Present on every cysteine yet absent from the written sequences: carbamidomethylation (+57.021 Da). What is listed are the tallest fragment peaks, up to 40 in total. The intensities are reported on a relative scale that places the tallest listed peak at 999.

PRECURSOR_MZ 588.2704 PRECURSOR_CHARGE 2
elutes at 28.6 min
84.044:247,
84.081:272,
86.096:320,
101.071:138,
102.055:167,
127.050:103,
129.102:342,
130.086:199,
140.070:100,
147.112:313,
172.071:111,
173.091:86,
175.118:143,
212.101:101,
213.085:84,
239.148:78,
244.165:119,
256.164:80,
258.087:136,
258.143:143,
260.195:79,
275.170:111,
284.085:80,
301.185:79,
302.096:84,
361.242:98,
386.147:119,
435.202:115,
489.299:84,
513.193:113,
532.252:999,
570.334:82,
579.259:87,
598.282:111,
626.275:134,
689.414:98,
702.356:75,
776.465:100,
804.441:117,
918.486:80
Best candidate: QTEDGIPCQK
Estimated probability: 99%
Modified residues: only the fixed ones
Formula: C47H78N14O19S
Monoisotopic mass: 1174.5288 Da
Precursor mass error: -2.2 ppm
Intensity explained: 71%
Residues the ladder does not order: Q1-D4, G5-I6
Peaks accounted for: 532.252 y4 | 129.102 y1-H2O | 86.096 imm L/I | 147.112 y1 | 84.081 imm K-NH3 | 84.044 imm E-H2O | 130.086 y1-NH3 | 102.055 imm E | 258.143 y2-NH3 | 101.071 a1 | 258.087 int PC | 626.275 b6-H2O | 386.147 int PCQ | 435.202 y3 | 513.193 b5-H2O | 275.170 y2 | 212.101 b2-H2O | 579.259 p-H2O++ | 213.085 b2-NH3 | 302.096 int EDG | 284.085 int EDG-H2O | 702.356 y6

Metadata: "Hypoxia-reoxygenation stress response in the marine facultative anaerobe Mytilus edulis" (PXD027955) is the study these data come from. The material is from Mytilus edulis. Cleaved with trypsin. Recorded on Q Exactive.